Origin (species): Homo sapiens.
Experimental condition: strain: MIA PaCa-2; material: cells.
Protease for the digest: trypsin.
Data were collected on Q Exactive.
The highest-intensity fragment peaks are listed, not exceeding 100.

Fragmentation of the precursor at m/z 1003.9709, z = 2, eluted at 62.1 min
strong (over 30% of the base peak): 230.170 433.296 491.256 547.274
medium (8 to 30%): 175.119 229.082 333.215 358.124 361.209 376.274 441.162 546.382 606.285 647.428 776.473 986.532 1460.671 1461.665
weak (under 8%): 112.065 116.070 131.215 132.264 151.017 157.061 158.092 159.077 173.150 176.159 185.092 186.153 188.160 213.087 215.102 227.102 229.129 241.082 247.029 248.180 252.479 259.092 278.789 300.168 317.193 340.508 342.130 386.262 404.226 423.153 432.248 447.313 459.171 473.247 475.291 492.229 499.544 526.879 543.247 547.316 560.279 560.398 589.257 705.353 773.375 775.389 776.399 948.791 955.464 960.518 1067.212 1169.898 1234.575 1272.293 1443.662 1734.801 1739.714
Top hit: (tmt)-MADPESNQEAVN(deam)SSAAR
Reliability: 99%
Alternative assignments: none found
Molecular formula: C77[13C]4H132N23[15N]O33S
Monoisotopic mass: 2005.9214 Da
Error: +2.9 ppm
Share of listed intensity explained: 52%
Protein: E3 ubiquitin-protein ligase TRIP12 (TRIP12, Q14669)
Order not fixed by the main ion series: P4-E5, S6-E9
Interpreted peaks: intact tag = 230.170 | b3 = 547.274 | y5 = 491.256 | y1 = 175.119 | b1 = 361.209 | a1 = 333.215 | y14 isotope = 1461.665 | y6 = 606.285 | y14 = 1460.671 | int. DPE = 342.130 | b2 = 432.248 | b5 = 773.375 | y1-NH3 = 158.092 | y2-NH3 = 229.129 | y12 = 1234.575 | y6-NH3 = 589.257 | y4 = 404.226 | y8 = 776.399 | y3 = 317.193 | y7 = 705.353 | y3-NH3 = 300.168 | y5-H2O = 473.247